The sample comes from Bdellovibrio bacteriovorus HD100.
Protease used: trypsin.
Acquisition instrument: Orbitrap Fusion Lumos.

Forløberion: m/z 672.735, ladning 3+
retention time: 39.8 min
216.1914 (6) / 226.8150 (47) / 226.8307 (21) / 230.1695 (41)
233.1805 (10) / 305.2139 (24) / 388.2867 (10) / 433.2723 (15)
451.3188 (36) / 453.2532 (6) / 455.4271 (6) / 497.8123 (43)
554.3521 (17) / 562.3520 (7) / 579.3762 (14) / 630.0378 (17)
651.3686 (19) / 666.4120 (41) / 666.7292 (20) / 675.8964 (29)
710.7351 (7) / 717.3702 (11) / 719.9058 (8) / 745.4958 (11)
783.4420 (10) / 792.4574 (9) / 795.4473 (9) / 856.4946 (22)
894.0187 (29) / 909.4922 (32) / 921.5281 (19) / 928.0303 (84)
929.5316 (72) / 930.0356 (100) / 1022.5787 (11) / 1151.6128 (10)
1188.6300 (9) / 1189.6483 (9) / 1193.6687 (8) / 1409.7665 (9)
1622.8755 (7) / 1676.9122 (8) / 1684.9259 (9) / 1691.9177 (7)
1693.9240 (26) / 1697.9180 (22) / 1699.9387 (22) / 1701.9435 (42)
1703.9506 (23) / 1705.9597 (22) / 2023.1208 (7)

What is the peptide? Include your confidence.
1. (tmtpro)-QK(tmtpro)EINESQK(tmtpro), very high

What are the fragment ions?
cleaved tag 305.21, b1 433.27, y1 451.32, b3^2 497.81, b4^2 554.35, y2-17 562.35, y2 579.38, y3 666.41, p-18^3 666.73, b6^2 675.90, b8^2 783.44, y8^2 792.46, y4 795.45, y5 909.49, y6 1022.58, y7 1151.61

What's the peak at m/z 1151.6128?
m/z 1151.6128 is identified as y7, representing the last 7 residues (EINESQK), charge 1+.

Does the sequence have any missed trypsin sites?
Yes; the enzyme missed 1, after K2.